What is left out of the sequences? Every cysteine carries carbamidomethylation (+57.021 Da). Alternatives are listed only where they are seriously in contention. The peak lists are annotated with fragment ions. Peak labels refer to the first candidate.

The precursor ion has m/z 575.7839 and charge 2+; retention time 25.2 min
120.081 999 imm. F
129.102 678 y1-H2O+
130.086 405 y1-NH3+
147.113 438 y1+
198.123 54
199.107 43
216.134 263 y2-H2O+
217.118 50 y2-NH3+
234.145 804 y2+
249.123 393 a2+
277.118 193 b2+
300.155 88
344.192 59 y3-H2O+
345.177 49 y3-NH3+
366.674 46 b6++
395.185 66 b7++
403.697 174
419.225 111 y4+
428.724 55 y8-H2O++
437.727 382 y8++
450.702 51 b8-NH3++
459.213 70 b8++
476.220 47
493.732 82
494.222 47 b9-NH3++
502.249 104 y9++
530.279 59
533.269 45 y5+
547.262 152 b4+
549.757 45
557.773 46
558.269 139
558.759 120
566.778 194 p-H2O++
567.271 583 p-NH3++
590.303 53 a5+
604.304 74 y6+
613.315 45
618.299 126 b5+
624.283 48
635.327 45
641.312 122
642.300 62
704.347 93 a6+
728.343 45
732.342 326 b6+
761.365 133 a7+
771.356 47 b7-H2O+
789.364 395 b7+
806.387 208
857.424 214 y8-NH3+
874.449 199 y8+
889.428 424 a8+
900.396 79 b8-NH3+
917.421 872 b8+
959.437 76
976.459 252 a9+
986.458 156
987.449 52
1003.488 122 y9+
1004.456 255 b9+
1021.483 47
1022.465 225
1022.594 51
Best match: FENRANGQSK
Probability correct: 99%
PTMs: none
Monoisotopic mass: 1149.5527 Da
Share of listed intensity explained: 83%
Bonds covered: 8 of 9
Taxon: Trichoplusia ni
Precursor neutral mass: 1149.553 Da
Peptide ends: one end was not made by the enzyme

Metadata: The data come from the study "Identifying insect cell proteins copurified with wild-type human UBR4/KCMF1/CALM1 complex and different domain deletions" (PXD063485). Sampled organism(s): Trichoplusia ni. Conditions of this sample: strain: High Five cells; material: purified recombinant human UBR4/KCMF1/CALM1 complex with copurified insect proteins; extract: HisTrap affinity and size-exclusion purification. Digestion was done with trypsin. Acquired on Orbitrap Exploris 480 with HCD.